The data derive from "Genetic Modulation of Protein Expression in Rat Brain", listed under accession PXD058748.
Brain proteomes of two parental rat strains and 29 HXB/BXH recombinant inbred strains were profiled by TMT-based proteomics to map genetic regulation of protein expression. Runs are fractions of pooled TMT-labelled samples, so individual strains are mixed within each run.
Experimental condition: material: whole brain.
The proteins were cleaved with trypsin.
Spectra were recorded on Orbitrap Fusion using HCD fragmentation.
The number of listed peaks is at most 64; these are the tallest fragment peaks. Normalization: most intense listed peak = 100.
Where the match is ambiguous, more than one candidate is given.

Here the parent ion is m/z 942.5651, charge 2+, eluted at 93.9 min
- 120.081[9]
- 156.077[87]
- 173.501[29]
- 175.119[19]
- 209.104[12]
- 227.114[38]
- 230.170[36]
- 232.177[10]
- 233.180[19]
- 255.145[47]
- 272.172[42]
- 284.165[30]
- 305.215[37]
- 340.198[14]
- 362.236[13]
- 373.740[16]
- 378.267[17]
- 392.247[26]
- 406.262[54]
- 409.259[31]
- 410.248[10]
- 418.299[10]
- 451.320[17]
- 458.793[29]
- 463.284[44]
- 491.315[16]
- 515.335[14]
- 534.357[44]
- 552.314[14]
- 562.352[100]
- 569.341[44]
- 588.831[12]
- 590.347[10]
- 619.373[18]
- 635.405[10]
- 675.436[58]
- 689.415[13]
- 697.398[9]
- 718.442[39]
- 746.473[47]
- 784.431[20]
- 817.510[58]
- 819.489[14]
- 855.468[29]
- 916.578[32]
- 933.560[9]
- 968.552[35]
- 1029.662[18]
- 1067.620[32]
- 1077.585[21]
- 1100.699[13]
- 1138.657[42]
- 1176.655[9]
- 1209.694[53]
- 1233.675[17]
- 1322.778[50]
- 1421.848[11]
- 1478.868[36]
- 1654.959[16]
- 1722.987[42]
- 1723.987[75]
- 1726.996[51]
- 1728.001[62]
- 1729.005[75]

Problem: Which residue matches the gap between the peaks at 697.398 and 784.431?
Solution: The gap comes to 87.033. The residue that fits is serine (S), residue mass 87.032.

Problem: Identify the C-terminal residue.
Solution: Residue: arginine (R).

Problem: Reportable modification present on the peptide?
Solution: Yes, a TMTpro tag on the N-terminus.

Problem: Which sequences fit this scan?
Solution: [TMTpro]-TGVLAAVLASQPSIPR - high, 99%

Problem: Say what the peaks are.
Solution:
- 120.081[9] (unassigned)
- 156.077[87] (unassigned)
- 173.501[29] (unassigned)
- 175.119[19] (y1)
- 209.104[12] (unassigned)
- 227.114[38] (unassigned)
- 230.170[36] (unassigned)
- 232.177[10] (unassigned)
- 233.180[19] (unassigned)
- 255.145[47] (y2-NH3)
- 272.172[42] (y2)
- 284.165[30] (unassigned)
- 305.215[37] (whole tag)
- 340.198[14] (unassigned)
- 362.236[13] (unassigned)
- 373.740[16] (unassigned)
- 378.267[17] (a1)
- 392.247[26] (unassigned)
- 406.262[54] (b1)
- 409.259[31] (unassigned)
- 410.248[10] (unassigned)
- 418.299[10] (unassigned)
- 451.320[17] (unassigned)
- 458.793[29] (unassigned)
- 463.284[44] (b2)
- 491.315[16] (unassigned)
- 515.335[14] (unassigned)
- 534.357[44] (a3)
- 552.314[14] (y5-NH3)
- 562.352[100] (b3)
- 569.341[44] (y5)
- 588.831[12] (unassigned)
- 590.347[10] (unassigned)
- 619.373[18] (unassigned)
- 635.405[10] (unassigned)
- 675.436[58] (b4)
- 689.415[13] (unassigned)
- 697.398[9] (y6)
- 718.442[39] (unassigned)
- 746.473[47] (b5)
- 784.431[20] (y7)
- 817.510[58] (b6)
- 819.489[14] (unassigned)
- 855.468[29] (y8)
- 916.578[32] (b7)
- 933.560[9] (precursor-H2O++)
- 968.552[35] (y9)
- 1029.662[18] (b8)
- 1067.620[32] (y10)
- 1077.585[21] (unassigned)
- 1100.699[13] (b9)
- 1138.657[42] (y11)
- 1176.655[9] (unassigned)
- 1209.694[53] (y12)
- 1233.675[17] (unassigned)
- 1322.778[50] (y13)
- 1421.848[11] (y14)
- 1478.868[36] (y15)
- 1654.959[16] (unassigned)
- 1722.987[42] (unassigned)
- 1723.987[75] (unassigned)
- 1726.996[51] (unassigned)
- 1728.001[62] (unassigned)
- 1729.005[75] (unassigned)

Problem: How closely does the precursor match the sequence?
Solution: Computed m/z 942.5655, giving -0.4 ppm error.

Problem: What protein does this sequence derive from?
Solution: RALBP1 associated Eps domain containing 1 (Reps1, A0ABK0LDV5), residues 724 to 739.